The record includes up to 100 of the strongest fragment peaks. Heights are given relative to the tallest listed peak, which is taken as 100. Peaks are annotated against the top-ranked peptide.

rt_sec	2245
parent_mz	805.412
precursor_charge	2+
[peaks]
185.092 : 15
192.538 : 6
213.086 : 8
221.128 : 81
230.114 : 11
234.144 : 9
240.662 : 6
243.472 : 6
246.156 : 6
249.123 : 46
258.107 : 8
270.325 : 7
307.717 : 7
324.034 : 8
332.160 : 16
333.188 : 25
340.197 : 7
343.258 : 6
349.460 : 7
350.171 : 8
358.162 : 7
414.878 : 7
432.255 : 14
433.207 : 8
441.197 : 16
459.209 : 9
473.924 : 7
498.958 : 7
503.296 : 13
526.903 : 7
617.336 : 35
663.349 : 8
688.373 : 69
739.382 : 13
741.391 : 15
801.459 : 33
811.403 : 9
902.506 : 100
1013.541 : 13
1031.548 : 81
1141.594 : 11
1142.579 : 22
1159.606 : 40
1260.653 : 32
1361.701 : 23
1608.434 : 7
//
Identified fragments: 246.156: y2+ +AR, 333.188: y3+ +S, 432.255: y4+ +V, 503.296: y5+ +A, 617.336: y6+ +N, 688.373: y7+ +A, 801.459: y8+ +L, 902.506: y9+ +T, 1031.548: y10+ +E, 1159.606: y11+ +Q, 1260.653: y12+ +T, 1361.701: y13+ +T, 249.123: b2+ +TF, 350.171: b3+ +T, 1013.541: y10-H2O+, 1141.594: y11-H2O+, 1142.579: y11-NH3+, 332.160: b3-H2O+, 433.207: b4-H2O+, 221.128: a2+, 230.114: int TQ, 258.107: int QE
Possible sequences:
- TFTTQETLANAVSAR	99%
Mods: none
Formula: C68H112N20O25
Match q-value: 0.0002
Protein match: Glucose-6-phosphate isomerase (pgi, Q8KDQ7)
Observed mass: 1608.809 Da

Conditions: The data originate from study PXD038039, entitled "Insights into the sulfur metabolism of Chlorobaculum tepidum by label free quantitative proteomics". Sample: Chlorobaculum tepidum TLS. Proteins were digested with trypsin. Fragmented by HCD.